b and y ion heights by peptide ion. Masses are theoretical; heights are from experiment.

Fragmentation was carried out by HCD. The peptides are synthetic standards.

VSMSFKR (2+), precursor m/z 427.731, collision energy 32
```text
175.119 37 "y1"
187.108 22 "b2"
269.161 7 "y4(2+)"
303.214 5 "y2"
334.681 20 "y5(2+)"
378.197 45 "y6(2+)"
450.282 15 "y3"
537.314 68 "y4"
668.355 60 "y5"
755.387 100 "y6"
```

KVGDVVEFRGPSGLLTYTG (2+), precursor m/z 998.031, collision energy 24
```text
177.087 5 "y2"
228.171 9 "b2"
285.192 2 "b3"
340.150 7 "y3"
400.219 29 "b4"
441.198 5 "y4"
499.287 15 "b5"
554.282 6 "y5"
598.356 15 "b6"
721.394 17 "b14(2+)"
727.398 17 "b7"
777.936 63 "b15(2+)"
828.459 71 "b16(2+)"
874.467 6 "b8"
908.472 3 "y9"
909.991 100 "b17(2+)"
933.983 5 "y18(2+)"
960.515 93 "b18(2+)"
965.494 10 "y10"
1030.568 10 "b9"
1087.589 4 "b10"
1121.595 7 "y11"
1268.663 10 "y12"
1271.674 3 "b12"
1397.706 8 "y13"
1441.780 4 "b14"
1496.774 3 "y14"
```

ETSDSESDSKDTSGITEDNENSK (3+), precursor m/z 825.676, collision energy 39
```text
147.113 23 "y1"
231.098 100 "b2"
234.145 67 "y2"
348.188 81 "y3"
477.230 21 "y4"
591.273 56 "y5"
706.300 83 "y6"
835.343 63 "y7"
936.391 95 "y8"
1193.528 20 "y11"
1409.603 17 "y13"
```

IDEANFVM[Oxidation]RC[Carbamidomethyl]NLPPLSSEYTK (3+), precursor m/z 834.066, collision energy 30
```text
147.113 10 "y1"
229.118 28 "b2"
248.160 9 "y2"
358.161 14 "b3"
411.224 8 "y3"
429.198 7 "b4"
462.737 9 "y8(2+)"
511.264 78 "y9(2+)"
540.266 4 "y4"
543.241 3 "b5"
627.298 9 "y5"
683.798 10 "b11(2+)"
714.330 13 "y6"
740.340 13 "b12(2+)"
782.893 8 "y13(2+)"
789.378 5 "b7"
827.415 10 "y7"
856.411 7 "y14(2+)"
905.945 9 "y15(2+)"
924.467 39 "y8"
937.450 4 "b16(2+)"
979.479 10 "y16(2+)"
1021.520 100 "y9"
1036.501 12 "y17(2+)"
1072.019 5 "y18(2+)"
1194.054 8 "y20(2+)"
1366.588 8 "b11"
1479.672 13 "b12"
```

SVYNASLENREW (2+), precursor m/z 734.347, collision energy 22
```text
187.108 30 "b2"
205.097 15 "y1"
334.140 4 "y2"
350.171 18 "b3"
464.214 12 "b4"
490.241 14 "y3"
502.743 1 "y8(2+)"
535.251 33 "b5"
559.765 5 "y9(2+)"
567.781 2 "b10(2+)"
604.284 35 "y4"
622.283 8 "b6"
632.302 26 "b11(2+)"
641.297 84 "y10(2+)"
690.831 2 "y11(2+)"
733.326 56 "y5"
735.367 4 "b7"
846.410 41 "y6"
864.410 4 "b8"
933.442 100 "y7"
978.453 2 "b9"
1004.480 45 "y8"
1118.522 44 "y9"
1134.554 9 "b10"
1263.596 16 "b11"
1281.586 32 "y10"
```

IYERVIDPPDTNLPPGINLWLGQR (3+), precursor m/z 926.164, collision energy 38
```text
175.119 5 "y1"
277.155 3 "b2"
303.178 1 "y2"
360.199 6 "y3"
445.243 1 "b7(2+)"
473.283 6 "y4"
493.769 1 "b8(2+)"
562.298 6 "b4"
577.327 9 "y10(2+)"
625.854 28 "y11(2+)"
650.333 2 "b11(2+)"
659.362 9 "y5"
661.367 3 "b5"
707.354 2 "b12(2+)"
763.896 2 "b13(2+)"
772.446 5 "y6"
774.451 8 "b6"
886.489 10 "y7"
889.478 100 "b7"
986.531 5 "b8"
999.573 2 "y8"
1056.595 8 "y9"
1153.648 23 "y10"
1198.610 4 "b10"
1250.700 41 "y11"
1363.784 1 "y12"
1413.701 3 "b12"
```

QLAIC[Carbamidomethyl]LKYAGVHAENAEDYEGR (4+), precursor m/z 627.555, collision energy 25
```text
175.119 6 "y1"
232.140 14 "y2"
242.150 9 "b2"
262.627 6 "y4(2+)"
320.140 6 "y5(2+)"
361.183 21 "y3"
524.246 27 "y4"
639.273 58 "y5"
641.306 6 "y17(3+)"
645.771 5 "y11(2+)"
694.650 42 "y18(3+)"
695.305 10 "y12(2+)"
732.344 24 "y19(3+)"
756.023 100 "y20(3+)"
759.334 8 "y14(2+)"
768.316 12 "y6"
793.718 12 "y21(3+)"
839.353 5 "y7"
840.866 17 "y15(2+)"
953.396 5 "y8"
1082.438 6 "y9"
```

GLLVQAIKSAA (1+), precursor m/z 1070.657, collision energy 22
```text
376.219 20 "y4"
489.303 15 "y5"
560.340 17 "y6"
582.361 43 "b6"
695.445 87 "b7"
823.540 13 "b8"
910.572 67 "b9"
981.609 100 "b10"
```

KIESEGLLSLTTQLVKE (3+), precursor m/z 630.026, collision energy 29
```text
148.060 66 "y1"
242.186 6 "b2"
276.155 93 "y2"
359.211 2 "y6(2+)"
371.229 8 "b3"
375.224 16 "y3"
379.208 3 "b7(2+)"
409.735 7 "y7(2+)"
435.750 6 "b8(2+)"
458.261 2 "b4"
466.277 4 "y8(2+)"
479.266 14 "b9(2+)"
488.308 15 "y4"
535.808 4 "b10(2+)"
586.332 14 "b11(2+)"
587.304 6 "b5"
616.366 14 "y5"
636.856 2 "b12(2+)"
644.325 31 "b6"
700.885 8 "b13(2+)"
717.414 32 "y6"
757.409 100 "b7"
759.425 4 "y14(2+)"
818.462 65 "y7"
870.493 41 "b8"
880.488 6 "y16(2+)"
931.546 18 "y8"
957.525 27 "b9"
1018.578 37 "y9"
1070.609 16 "b10"
1131.662 6 "y10"
1171.657 2 "b11"
```

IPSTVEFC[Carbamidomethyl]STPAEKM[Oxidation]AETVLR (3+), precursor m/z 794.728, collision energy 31
```text
175.119 34 "y1"
211.144 43 "b2"
288.203 17 "y2"
298.176 8 "b3"
387.271 6 "y3"
482.268 19 "y8(2+)"
488.319 22 "y4"
498.292 6 "b5"
546.790 7 "y9(2+)"
617.362 24 "y5"
627.335 17 "b6"
630.834 86 "y11(2+)"
681.358 9 "y12(2+)"
688.399 33 "y6"
724.874 22 "y13(2+)"
774.403 24 "b7"
804.890 39 "y14(2+)"
835.434 36 "y7"
878.424 69 "y15(2+)"
934.434 21 "b8"
942.945 100 "y16(2+)"
963.529 25 "y8"
992.479 48 "y17(2+)"
1043.003 35 "y18(2+)"
1086.519 67 "y19(2+)"
1092.572 9 "y9"
1135.046 23 "y20(2+)"
1260.662 60 "y11"
1361.709 6 "y12"
```

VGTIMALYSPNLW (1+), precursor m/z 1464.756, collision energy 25
```text
318.181 3 "y2"
502.269 7 "b5"
529.277 47 "y4"
936.486 100 "b9"
1147.582 6 "b11"
1260.666 24 "b12"
```

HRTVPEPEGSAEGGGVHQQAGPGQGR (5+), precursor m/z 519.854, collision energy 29
```text
175.119 1 "y1"
180.603 1 "y3(2+)"
232.140 6 "y2"
257.640 58 "y5(2+)"
286.151 16 "y6(2+)"
321.670 1 "y7(2+)"
360.199 8 "y3"
360.693 6 "b6(2+)"
364.181 1 "b10(3+)"
409.219 5 "b7(2+)"
417.220 31 "y4"
430.874 3 "b12(3+)"
435.885 2 "y14(3+)"
449.881 2 "b13(3+)"
473.741 13 "b8(2+)"
502.251 22 "b9(2+)"
514.273 68 "y5"
518.258 11 "y10(2+)"
520.918 6 "b16(3+)"
545.767 62 "b10(2+)"
566.605 2 "b17(3+)"
567.792 7 "y11(2+)"
571.295 35 "y6"
581.286 67 "b11(2+)"
596.302 8 "y12(2+)"
609.291 12 "b18(3+)"
624.813 21 "y13(2+)"
625.961 2 "y20(3+)"
642.332 7 "y7"
645.807 28 "b12(2+)"
651.977 32 "b19(3+)"
653.324 100 "y14(2+)"
674.318 8 "b13(2+)"
675.656 9 "b20(3+)"
694.663 16 "b21(3+)"
702.829 2 "b14(2+)"
717.845 20 "y15(2+)"
720.379 15 "b6"
731.339 2 "b15(2+)"
753.364 3 "y16(2+)"
770.390 3 "y8"
780.874 1 "b16(2+)"
898.449 4 "y9"
946.474 2 "b8"
1035.508 2 "y10"
```